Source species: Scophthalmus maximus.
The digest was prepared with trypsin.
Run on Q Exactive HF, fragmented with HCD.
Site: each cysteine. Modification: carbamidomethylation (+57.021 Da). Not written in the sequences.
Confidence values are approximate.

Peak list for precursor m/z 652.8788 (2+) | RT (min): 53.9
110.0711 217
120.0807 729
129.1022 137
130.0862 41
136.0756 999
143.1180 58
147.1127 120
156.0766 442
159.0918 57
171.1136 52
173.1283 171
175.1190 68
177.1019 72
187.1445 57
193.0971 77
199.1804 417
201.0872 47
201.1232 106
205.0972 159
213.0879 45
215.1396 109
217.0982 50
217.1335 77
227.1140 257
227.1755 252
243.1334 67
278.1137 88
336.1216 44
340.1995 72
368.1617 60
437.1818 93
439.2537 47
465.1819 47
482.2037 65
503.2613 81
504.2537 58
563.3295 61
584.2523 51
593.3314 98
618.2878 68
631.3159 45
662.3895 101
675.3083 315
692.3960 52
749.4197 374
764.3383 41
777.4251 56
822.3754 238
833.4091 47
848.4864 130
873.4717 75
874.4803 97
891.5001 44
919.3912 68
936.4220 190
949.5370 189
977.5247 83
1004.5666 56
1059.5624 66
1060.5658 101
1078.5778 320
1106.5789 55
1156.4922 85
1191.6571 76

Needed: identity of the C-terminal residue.
Lysine (K).

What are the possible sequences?
ILETVGVFEAVK - 99%

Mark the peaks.
120.0807 = imm F, 129.1022 = y1-H2O, 130.0862 = y1-NH3, 147.1127 = y1, 199.1804 = a2, 227.1755 = b2, 439.2537 = b4-H2O, 593.3314 = y5, 692.3960 = y6, 749.4197 = y7, 848.4864 = y8, 949.5370 = y9, 1059.5624 = b10, 1060.5658 = y10-H2O, 1078.5778 = y10, 1191.6571 = y11

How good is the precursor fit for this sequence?
Compared with the calculated m/z (652.8767), the error amounts to +3.3 ppm.

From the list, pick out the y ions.
y1, y5, y6, y7, y8, y9, y10 and y11.